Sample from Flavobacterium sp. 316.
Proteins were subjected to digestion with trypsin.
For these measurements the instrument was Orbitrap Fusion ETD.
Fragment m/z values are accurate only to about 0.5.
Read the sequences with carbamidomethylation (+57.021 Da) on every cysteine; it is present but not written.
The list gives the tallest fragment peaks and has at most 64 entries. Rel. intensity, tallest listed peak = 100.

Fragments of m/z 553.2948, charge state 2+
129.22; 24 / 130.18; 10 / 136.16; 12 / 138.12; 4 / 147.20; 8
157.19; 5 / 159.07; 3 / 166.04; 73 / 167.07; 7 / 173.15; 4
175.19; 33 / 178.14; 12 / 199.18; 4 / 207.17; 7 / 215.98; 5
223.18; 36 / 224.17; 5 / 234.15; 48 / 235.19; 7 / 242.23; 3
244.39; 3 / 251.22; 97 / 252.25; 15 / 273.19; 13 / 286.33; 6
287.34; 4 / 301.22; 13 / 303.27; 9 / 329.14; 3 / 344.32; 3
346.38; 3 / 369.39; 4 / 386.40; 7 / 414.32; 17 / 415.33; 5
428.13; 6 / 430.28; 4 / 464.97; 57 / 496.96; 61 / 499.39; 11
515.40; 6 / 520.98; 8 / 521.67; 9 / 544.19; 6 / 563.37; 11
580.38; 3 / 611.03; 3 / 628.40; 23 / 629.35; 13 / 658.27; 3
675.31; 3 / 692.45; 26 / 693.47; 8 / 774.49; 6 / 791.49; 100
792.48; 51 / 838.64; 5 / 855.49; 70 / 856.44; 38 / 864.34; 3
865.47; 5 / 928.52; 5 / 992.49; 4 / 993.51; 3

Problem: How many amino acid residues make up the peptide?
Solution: 8 residues.

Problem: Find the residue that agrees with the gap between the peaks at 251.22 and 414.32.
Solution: Gap: 163.10 | Match: tyrosine (Y) | Residue mass: 163.06

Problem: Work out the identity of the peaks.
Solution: 175.19: y1 +R; 303.27: y2 +K; 563.37: y4 +IM(+15.99); 692.45: y5 +E; 855.49: y6 +Y; 992.49: y7 +H; 496.96: y7^2; 251.22: b2 +IH; 414.32: b3 +Y; 157.19: y1-H2O; 286.33: y2-NH3; 675.31: y5-NH3; 223.18: a2; 386.40: a3; 628.40: a5; 136.16: imm. Y; 415.33: b3 M+1; 693.47: y5 M+1; 856.44: y6 M+1; 993.51: y7 M+1

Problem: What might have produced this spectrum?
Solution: IHYEIM(+15.99)KR (99%)

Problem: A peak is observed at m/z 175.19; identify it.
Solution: m/z 175.19 corresponds to y1, i.e. the last residue (R), charge 1+.

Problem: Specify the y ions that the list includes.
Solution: y1, y2, y4, y5, y6 and y7.

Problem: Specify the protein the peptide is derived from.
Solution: RagB/SusD domain-containing protein (NU08_4293, A0A444VSV8, Flavobacterium anhuiense), residues 104 to 111; number of other genes with the same peptide: 2.

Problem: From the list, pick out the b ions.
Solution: b2 and b3.